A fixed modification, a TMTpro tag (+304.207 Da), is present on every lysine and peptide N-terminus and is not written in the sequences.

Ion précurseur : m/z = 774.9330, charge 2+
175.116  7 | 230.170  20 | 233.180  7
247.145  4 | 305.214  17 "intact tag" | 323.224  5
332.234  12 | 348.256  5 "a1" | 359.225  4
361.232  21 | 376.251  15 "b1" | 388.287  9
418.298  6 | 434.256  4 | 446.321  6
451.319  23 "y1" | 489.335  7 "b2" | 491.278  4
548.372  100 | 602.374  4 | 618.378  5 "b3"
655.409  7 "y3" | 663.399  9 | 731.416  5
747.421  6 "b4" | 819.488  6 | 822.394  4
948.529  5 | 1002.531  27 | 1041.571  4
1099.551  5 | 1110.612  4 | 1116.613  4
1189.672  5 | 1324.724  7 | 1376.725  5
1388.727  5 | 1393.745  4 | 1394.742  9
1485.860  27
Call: AIEEM[+15.9949]GFK
Match probability: 0.99
Close rivals: none
Chemical formula: C57[13C]14H115N11[15N]4O20S
Calculated mass: 1547.8515 Da
Mass error: -0.0 ppm
Source protein: ATP-dependent RNA helicase DDX18 (Ddx18, Q8K363)
Residues: 183-190
Order taken from the database: G6-F7

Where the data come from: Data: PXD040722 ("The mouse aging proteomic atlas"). Species sampled: Mus musculus. Recorded for this sample: strain: C57BL/6J; genotype: wild type; mixed in run: ages 6, 15, 24 and 30 months. Proteins were proteolysed with trypsin. Mass spectrometer used: Orbitrap Fusion Lumos.